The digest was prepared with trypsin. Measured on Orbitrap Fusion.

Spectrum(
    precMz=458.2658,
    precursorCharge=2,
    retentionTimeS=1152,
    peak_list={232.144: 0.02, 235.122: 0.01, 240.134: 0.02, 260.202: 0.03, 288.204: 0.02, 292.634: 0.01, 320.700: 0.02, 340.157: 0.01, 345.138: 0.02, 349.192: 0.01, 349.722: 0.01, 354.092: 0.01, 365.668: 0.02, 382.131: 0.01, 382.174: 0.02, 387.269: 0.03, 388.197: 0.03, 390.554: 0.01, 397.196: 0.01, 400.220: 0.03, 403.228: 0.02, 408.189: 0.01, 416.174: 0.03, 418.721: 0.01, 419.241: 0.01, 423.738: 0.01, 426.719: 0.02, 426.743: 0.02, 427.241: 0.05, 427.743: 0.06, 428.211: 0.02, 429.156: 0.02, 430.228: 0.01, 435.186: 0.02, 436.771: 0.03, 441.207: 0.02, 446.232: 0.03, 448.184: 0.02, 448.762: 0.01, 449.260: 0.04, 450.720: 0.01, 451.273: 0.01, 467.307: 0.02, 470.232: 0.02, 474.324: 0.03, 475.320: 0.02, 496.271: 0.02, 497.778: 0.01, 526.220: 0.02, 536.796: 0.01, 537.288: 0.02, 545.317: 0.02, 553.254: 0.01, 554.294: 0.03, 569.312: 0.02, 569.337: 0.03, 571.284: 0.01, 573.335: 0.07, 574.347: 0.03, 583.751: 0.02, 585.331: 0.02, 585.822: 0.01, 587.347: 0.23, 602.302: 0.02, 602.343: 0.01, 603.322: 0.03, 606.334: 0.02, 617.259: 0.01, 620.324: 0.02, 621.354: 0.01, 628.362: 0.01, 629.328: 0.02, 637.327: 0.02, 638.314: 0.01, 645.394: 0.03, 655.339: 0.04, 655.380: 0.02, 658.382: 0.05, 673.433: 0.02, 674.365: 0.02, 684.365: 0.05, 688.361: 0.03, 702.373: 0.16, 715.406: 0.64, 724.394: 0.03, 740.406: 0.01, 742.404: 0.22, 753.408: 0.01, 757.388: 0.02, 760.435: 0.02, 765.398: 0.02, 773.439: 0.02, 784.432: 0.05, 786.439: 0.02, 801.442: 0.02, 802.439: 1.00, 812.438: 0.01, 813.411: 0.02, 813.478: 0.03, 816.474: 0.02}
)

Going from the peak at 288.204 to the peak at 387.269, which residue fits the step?
The interval measures 99.065 and matches valine (V), residue mass 99.068.

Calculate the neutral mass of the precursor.
Multiplying (m/z − 1.00728) by 2 gives a neutral mass of 914.517 Da.

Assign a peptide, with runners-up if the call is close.
ISGAEAVIR
Confidence in the match: confident, 99%

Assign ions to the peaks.
802.44: y8 | 715.41: y7 | 587.35: y5 | 784.43: y8-H2O | 658.38: y6 | 449.26: precursor-H2O(2+) | 387.27: y3 | 569.34: y5-H2O | 288.20: y2 | 345.14: int(SGAE) | 240.13: b3-H2O

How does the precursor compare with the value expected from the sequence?
Calculation gives m/z 458.2665, hence an error of -1.6 ppm.

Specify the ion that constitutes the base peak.
m/z 802.439 is y8: the last 8 residues (SGAEAVIR), charge 1+.